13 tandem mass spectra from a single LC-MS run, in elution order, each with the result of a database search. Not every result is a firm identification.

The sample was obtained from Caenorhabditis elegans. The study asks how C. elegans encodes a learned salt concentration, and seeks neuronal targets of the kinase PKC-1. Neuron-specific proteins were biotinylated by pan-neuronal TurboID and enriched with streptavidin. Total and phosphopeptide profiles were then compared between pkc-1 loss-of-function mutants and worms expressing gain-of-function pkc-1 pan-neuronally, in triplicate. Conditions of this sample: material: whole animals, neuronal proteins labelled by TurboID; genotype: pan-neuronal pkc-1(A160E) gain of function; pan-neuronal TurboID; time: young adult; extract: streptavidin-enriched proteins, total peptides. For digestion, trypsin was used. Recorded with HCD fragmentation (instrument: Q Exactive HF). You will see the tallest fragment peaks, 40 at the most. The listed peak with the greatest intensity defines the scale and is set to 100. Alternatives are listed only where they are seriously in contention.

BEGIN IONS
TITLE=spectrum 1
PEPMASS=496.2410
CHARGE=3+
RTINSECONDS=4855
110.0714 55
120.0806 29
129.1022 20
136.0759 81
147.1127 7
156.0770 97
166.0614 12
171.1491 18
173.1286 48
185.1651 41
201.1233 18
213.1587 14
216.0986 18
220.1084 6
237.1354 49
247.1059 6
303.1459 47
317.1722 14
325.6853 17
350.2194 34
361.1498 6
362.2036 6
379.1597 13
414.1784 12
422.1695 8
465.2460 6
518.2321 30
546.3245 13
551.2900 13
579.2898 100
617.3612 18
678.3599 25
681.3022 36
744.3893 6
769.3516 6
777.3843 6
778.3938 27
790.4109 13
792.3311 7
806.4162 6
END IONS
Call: VHIN(deam)NVQYSQFH
Reliability: high
Runners-up: VHINN(deam)VQYSQFH (very low)
Matched peaks under the best match: y1 = 156.0770, y2 = 303.1459, y4 = 518.2321, y5 = 681.3022, b2 = 237.1354, b3 = 350.2194, b4 = 465.2460, b5 = 579.2898, b6 = 678.3599, b7 = 806.4162, y3-NH3 = 414.1784, y6-NH3 = 792.3311, int(SQ) = 216.0986, int(QYS-H2O) = 361.1498, int(QYS) = 379.1597, immonium H = 110.0714, immonium F = 120.0806, immonium Y = 136.0759

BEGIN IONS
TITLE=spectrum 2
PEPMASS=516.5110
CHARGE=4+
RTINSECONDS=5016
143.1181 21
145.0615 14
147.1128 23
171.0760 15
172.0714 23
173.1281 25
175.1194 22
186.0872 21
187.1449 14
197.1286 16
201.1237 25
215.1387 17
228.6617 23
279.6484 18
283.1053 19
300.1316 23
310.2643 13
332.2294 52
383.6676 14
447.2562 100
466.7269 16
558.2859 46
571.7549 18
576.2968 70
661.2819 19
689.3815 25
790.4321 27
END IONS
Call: NGQTVTC(cam)HYVLTLEN(deam)GKK
Reliability: high
Runners-up: none close
Matched peaks: y1 = 147.1128, y3 = 332.2294, y4 = 447.2562, y5 = 576.2968, y6 = 689.3815, y7 = 790.4321, b2 = 172.0714, b3 = 300.1316, y5-H2O = 558.2859, y5-H2O²⁺ = 279.6484, b3-NH3 = 283.1053, b10-H2O²⁺ = 571.7549, int(TV-CO) = 173.1281, int(GQ) = 186.0872, int(LT-CO) = 187.1449, int(LT-H2O) = 197.1286, int(TV) = 201.1237, int(LT) = 215.1387

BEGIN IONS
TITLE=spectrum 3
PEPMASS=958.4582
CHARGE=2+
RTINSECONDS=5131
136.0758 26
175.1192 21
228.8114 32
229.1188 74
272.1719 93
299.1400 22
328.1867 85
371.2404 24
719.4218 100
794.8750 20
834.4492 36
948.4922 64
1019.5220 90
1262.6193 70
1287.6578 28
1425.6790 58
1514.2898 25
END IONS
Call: IDVYYNEANN(deam)GKYVPR
Reliability: very high
Runners-up: none close
Matched peaks: y1 = 175.1192, y2 = 272.1719, y3 = 371.2404, y6 = 719.4218, y7 = 834.4492, y8 = 948.4922, y9 = 1019.5220, y11 = 1262.6193, y12 = 1425.6790, y13²⁺ = 794.8750, b2 = 229.1188, b3 = 328.1867, immonium Y = 136.0758

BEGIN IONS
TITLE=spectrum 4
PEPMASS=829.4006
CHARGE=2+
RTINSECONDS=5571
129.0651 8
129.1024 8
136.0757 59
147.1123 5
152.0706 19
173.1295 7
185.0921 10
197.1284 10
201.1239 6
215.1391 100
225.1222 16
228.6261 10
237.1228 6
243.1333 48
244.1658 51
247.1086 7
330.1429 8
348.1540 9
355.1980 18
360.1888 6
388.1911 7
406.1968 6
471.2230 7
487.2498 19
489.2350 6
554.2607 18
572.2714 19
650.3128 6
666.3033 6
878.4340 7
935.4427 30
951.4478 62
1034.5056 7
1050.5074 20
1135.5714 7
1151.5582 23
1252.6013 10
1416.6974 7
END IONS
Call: not identified

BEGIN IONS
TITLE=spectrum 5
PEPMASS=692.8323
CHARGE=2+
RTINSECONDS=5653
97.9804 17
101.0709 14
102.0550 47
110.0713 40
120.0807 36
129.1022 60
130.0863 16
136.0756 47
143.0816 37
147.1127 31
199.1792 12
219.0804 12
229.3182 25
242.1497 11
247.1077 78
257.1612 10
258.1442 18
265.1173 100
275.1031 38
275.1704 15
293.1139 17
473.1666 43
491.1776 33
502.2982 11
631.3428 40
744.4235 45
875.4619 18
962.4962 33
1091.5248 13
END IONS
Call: EYESMIENLQK isolated at M+1
Reliability: high
Runners-up: none close
Matched peaks: y1 = 147.1127, y2 = 275.1704, y4 = 502.2982, y5 = 631.3428, y6 = 744.4235, y7 = 875.4619, y8 = 962.4962, y9 = 1091.5248, b2 = 293.1139, y1-H2O = 129.1022, y1-NH3 = 130.0863, y2-H2O = 257.1612, y2-NH3 = 258.1442, b2-H2O = 275.1031, b4-H2O = 491.1776, a1 = 102.0550, a2 = 265.1173, int(SM) = 219.0804, int(LQ) = 242.1497, immonium Q = 101.0709, immonium Y = 136.0756

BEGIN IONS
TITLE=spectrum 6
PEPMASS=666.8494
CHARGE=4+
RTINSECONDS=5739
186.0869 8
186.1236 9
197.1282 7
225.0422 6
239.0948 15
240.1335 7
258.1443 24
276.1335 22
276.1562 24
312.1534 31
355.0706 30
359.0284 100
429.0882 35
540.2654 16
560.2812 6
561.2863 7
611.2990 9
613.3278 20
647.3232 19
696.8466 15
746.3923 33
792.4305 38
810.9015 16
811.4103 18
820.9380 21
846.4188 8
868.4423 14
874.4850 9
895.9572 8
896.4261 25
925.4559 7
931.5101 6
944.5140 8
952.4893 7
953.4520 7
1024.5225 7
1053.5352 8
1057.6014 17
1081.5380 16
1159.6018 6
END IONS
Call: VDGRPGENAK(cam)PVDLDAVKVELEEK
Reliability: very low
Runners-up: VDGRPGENAKPVD(cam)LDAVKVELEEK (very low); (cam)-VDGRPGENAKPVDLDAVKVELEEK (very low)
Matched peaks under the best match: y2 = 276.1562, y5 = 647.3232, y6 = 746.3923, y7 = 874.4850, y14²⁺ = 792.4305, y22⁴⁺ = 613.3278, b9 = 896.4261, b10 = 1081.5380, b13²⁺ = 696.8466, b15²⁺ = 810.9015, b16²⁺ = 846.4188, b17²⁺ = 895.9572, y2-H2O = 258.1443, int(PVD) = 312.1534, int(PVDLD) = 540.2654, int(PVDLDA) = 611.2990, b15²⁺ 13C = 811.4103

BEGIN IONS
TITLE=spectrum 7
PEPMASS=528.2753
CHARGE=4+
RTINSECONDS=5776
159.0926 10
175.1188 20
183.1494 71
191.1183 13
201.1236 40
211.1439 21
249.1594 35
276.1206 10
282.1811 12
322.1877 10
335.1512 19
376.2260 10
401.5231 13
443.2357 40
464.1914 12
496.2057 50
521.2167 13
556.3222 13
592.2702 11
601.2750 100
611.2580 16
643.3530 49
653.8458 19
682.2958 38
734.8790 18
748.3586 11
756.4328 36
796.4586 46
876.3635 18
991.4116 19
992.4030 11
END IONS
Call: LPLKQSEIPLN(deam)GHAFEC(cam)R
Reliability: high
Runners-up: none close
Matched peaks: y1 = 175.1188, y2 = 335.1512, y3 = 464.1914, y4 = 611.2580, y5 = 682.2958, y8 = 991.4116, y8²⁺ = 496.2057, y10²⁺ = 601.2750, b2 = 211.1439, b7 = 796.4586, y10-H2O²⁺ = 592.2702, b5-NH3²⁺ = 282.1811, a2 = 183.1494

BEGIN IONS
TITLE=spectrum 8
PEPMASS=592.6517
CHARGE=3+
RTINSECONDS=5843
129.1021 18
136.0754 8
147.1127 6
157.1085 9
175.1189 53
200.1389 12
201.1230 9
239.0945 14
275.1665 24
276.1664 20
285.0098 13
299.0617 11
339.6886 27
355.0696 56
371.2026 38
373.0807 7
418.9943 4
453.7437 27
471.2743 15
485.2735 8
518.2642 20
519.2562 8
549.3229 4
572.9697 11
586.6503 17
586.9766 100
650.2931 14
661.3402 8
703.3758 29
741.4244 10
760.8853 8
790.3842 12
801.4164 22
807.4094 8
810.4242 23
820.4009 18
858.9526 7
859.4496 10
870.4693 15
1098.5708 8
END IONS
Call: VKLTSPESLGLMQDTR isolated at M+1
Reliability: high
Runners-up: none close
Matched peaks: y1 = 175.1189, y2 = 276.1664, y4 = 519.2562, y5 = 650.2931, y7 = 820.4009, y1-H2O = 157.1085

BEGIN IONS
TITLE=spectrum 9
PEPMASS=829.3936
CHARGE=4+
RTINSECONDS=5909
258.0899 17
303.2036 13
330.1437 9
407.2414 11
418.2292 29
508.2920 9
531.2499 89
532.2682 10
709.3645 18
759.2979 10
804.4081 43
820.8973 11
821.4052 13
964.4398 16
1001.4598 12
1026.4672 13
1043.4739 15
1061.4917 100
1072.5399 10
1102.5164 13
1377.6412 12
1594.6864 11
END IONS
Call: HGLVTGGSYETQFGC(cam)KPYSIAPC(cam)GETVN(deam)GVK
Reliability: high
Runners-up: none close
Matched peaks: y3 = 303.2036, y4 = 418.2292, y8 = 804.4081, y9 = 964.4398, y10 = 1061.4917, y10²⁺ = 531.2499, b4 = 407.2414, b5 = 508.2920, b8 = 709.3645, b10 = 1001.4598, b11 = 1102.5164, b13 = 1377.6412, b15 = 1594.6864, y10-H2O = 1043.4739, b19-H2O²⁺ = 1026.4672, int(PC(cam)) = 258.0899

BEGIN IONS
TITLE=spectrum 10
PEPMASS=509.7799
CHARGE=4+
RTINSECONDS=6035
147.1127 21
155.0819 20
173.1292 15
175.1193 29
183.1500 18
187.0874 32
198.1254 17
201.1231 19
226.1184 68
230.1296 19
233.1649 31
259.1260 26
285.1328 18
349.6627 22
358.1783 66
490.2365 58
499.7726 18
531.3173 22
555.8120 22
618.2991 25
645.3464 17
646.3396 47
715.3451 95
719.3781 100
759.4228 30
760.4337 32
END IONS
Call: FHKPITLC(cam)IPLPQSNNR isolated at M+1
Reliability: high
Runners-up: none close
Matched peaks: y1 = 175.1193, y4 = 490.2365, y5 = 618.2991, y6 = 715.3451, y6²⁺ = 358.1783, b2 = 285.1328, b9²⁺ = 555.8120, y6-NH3²⁺ = 349.6627

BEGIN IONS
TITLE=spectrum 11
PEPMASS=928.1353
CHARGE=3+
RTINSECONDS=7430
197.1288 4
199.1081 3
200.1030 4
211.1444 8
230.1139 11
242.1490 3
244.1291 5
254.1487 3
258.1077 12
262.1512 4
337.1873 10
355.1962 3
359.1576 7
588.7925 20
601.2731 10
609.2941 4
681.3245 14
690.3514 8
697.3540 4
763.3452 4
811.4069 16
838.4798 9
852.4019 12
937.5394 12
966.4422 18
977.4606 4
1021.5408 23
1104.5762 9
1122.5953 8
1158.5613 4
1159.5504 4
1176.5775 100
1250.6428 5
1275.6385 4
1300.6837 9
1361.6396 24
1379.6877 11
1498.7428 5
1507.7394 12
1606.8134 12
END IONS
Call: (cam)-VSYGHPLPITQEQVPLNGWAFESR
Reliability: low
Runners-up: VSYGH(cam)PLPITQEQVPLNGWAFESR (very low)
Matched peaks under the best match: y2 = 262.1512, y5 = 609.2941, y7 = 852.4019, y8 = 966.4422, y10 = 1176.5775, y10²⁺ = 588.7925, y11 = 1275.6385, b2 = 244.1291, b5 = 601.2731, b7 = 811.4069, b9 = 1021.5408, b10 = 1122.5953, b11 = 1250.6428, b12 = 1379.6877, b12²⁺ = 690.3514, b13 = 1507.7394, b14 = 1606.8134, y10-H2O = 1158.5613, y10-NH3 = 1159.5504, b10-H2O = 1104.5762, int(VP) = 197.1288, int(PL) = 211.1444, int(TQ) = 230.1139, int(QE) = 258.1077, int(TQE) = 359.1576, int(PITQEQ) = 697.3540

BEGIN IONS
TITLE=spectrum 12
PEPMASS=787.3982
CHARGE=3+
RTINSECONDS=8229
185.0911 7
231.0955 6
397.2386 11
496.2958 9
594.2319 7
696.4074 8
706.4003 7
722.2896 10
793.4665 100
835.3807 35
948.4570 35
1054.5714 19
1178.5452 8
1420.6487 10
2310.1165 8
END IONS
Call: C(pyrocam)EALHQLLTEQNFPSIAIHR
Reliability: moderate
Runners-up: none close
Matched peaks: y4 = 496.2958, y6 = 696.4074, y7 = 793.4665, y7²⁺ = 397.2386, y9 = 1054.5714, b5 = 594.2319, b6 = 722.2896, b7 = 835.3807, b8 = 948.4570, b10 = 1178.5452, b12 = 1420.6487, int(PS) = 185.0911, int(TE) = 231.0955

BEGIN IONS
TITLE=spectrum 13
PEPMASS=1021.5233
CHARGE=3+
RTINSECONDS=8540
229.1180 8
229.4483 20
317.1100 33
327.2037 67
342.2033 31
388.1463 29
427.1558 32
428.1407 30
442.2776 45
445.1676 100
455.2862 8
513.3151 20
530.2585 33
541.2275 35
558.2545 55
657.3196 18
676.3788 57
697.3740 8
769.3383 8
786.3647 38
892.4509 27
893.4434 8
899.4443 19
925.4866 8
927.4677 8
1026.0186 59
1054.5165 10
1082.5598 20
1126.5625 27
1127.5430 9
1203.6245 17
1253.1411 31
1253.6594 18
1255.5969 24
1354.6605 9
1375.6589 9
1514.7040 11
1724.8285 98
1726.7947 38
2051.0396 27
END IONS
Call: (cam)-SGDAGIVELIPTKPLC(cam)VESFTDYAPLGR
Reliability: moderate
Runners-up: none close
Matched peaks: y4 = 442.2776, y5 = 513.3151, y6 = 676.3788, y8 = 892.4509, y10 = 1126.5625, y11 = 1255.5969, y12 = 1354.6605, y13 = 1514.7040, y15 = 1724.8285, y18 = 2051.0396, y18²⁺ = 1026.0186, y19²⁺ = 1082.5598, y21²⁺ = 1203.6245, b3 = 317.1100, b4 = 388.1463, b5 = 445.1676, b6 = 558.2545, b7 = 657.3196, b8 = 786.3647, b9 = 899.4443, b5-H2O = 427.1558, a6 = 530.2585, int(VE) = 229.1180, int(PTK) = 327.2037, int(IVE) = 342.2033, int(IVEL) = 455.2862, int(PTKPLC(cam)) = 697.3740